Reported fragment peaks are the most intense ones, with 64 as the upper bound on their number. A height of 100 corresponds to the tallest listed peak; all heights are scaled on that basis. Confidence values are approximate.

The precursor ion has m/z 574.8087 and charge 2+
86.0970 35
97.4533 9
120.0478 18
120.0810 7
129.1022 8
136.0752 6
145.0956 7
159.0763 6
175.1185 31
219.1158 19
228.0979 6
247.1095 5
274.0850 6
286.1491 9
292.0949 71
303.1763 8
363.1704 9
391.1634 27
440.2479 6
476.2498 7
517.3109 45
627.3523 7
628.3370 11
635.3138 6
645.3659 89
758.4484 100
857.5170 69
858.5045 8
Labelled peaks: [(175.1185, "y1"), (303.1763, "y2"), (517.3109, "y4"), (645.3659, "y5"), (758.4484, "y6"), (857.5170, "y7"), (292.0949, "b3"), (391.1634, "b4"), (286.1491, "y2-NH3"), (627.3523, "y5-H2O"), (628.3370, "y5-NH3"), (228.0979, "b3-CH4SO"), (274.0850, "b3-H2O"), (440.2479, "b5-CH4SO"), (363.1704, "a4"), (219.1158, "int M(ox)V-CO"), (247.1095, "int M(ox)V"), (86.0970, "Imm-L/I")]
Leading candidate: SGM(ox)VIQTLQR
Confidence in the match: high
Close rivals: none
Elemental formula: C47H85N15O16S; Calculated monoisotopic mass: 1147.6019 Da; Mass error: +0.8 ppm; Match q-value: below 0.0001; Protein match: 2-C-methyl-D-erythritol 4-phosphate cytidylyltransferase, chloroplastic (CHLRE_16g679669v5, A8JAC5); Protein's organism: Chlamydomonas reinhardtii; Neutral mass: 1147.603 Da; Order not fixed by the main ion series: S1-M3, T7-L8

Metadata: Sample species: Chlamydomonas reinhardtii. Digestion: trypsin. Recorded on Orbitrap Fusion.